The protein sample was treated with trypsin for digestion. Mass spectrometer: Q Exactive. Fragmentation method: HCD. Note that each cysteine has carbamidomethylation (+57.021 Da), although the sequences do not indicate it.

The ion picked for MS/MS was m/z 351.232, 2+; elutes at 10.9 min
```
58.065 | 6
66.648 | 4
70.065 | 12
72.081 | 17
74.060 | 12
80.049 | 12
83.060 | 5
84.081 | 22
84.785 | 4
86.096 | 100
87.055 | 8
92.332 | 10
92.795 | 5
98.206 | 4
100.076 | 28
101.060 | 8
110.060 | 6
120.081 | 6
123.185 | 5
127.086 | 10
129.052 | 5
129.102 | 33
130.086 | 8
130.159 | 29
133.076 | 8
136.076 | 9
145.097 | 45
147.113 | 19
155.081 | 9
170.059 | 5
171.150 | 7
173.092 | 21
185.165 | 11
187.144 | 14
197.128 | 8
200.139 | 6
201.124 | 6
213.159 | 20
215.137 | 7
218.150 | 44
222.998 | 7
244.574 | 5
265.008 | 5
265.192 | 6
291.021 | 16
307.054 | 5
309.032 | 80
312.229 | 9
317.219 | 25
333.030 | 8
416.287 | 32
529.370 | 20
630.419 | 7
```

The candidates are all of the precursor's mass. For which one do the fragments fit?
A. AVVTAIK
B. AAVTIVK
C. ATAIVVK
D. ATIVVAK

Answer: D
b and y ions matched: 2 for A, 2 for B, 5 for C and 8 for D.

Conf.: near certain
Explained peaks: 86.096 -> immonium L/I, 145.097 -> a2, 218.150 -> y2, 129.102 -> y1-H2O, 416.287 -> y4, 317.219 -> y3, 84.081 -> immonium K-NH3, 173.092 -> b2, 213.159 -> internal-IV, 529.370 -> y5, 147.113 -> y1, 72.081 -> immonium V, 187.144 -> internal-TI-CO, 74.060 -> immonium T, 185.165 -> internal-IV-CO, 155.081 -> b2-H2O, 312.229 -> internal-IVV, 130.086 -> y1-NH3, 197.128 -> internal-TI-H2O, 215.137 -> internal-TI, 630.419 -> y6, 201.124 -> y2-NH3, 200.139 -> y2-H2O, 265.192 -> y5++